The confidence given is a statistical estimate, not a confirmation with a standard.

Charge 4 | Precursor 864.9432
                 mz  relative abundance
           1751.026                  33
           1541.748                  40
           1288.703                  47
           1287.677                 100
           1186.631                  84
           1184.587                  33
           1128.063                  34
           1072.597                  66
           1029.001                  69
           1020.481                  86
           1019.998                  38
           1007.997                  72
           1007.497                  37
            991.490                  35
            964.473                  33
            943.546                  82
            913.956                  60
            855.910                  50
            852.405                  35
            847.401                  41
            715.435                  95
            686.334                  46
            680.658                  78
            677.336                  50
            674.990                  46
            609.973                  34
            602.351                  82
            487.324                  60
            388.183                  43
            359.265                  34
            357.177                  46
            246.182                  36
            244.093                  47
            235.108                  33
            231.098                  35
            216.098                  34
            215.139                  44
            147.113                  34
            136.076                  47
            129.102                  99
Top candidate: (carb)-KTDKPRQEDKDDLDVTELTNEDLLDQLVK
Certainty: 98%
Mods: carbamylation on the N-terminus | Calculated monoisotopic mass: 3455.7268 Da | Error: +4.9 ppm | Bonds covered: 14 of 28 | Source protein: Lamina-associated polypeptide 2, isoform alpha (TMPO, P42166) | Protein's organism: Homo sapiens | Precursor neutral mass: 3455.744 Da
Peaks accounted for:
129.10	y(1)-H2O
147.11	y(1)
215.14	internal LT
216.10	internal TN
231.10	internal TE
244.09	internal NE
246.18	y(2)
357.18	internal LDQ
359.27	y(3)
388.18	b(3)
487.32	y(4)
602.35	y(5)
686.33	b(17)+++
715.44	y(6)
913.96	b(15)++
943.55	y(8)
964.47	b(16)++
1020.00	b(17)-H2O++
1020.48	b(17)-NH3++
1029.00	b(17)++
1072.60	y(9)
1186.63	y(10)
1287.68	y(11)

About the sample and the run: The specimen is from Homo sapiens. The sample: clinical group: histologically normal; time: fetal; material: ovary; extract: basic reversed-phase peptide fractionation; method: basic reversed-phase fractionation, LTQ Orbitrap Elite; fraction: 06. Protease: trypsin. The fragmentation method was HCD.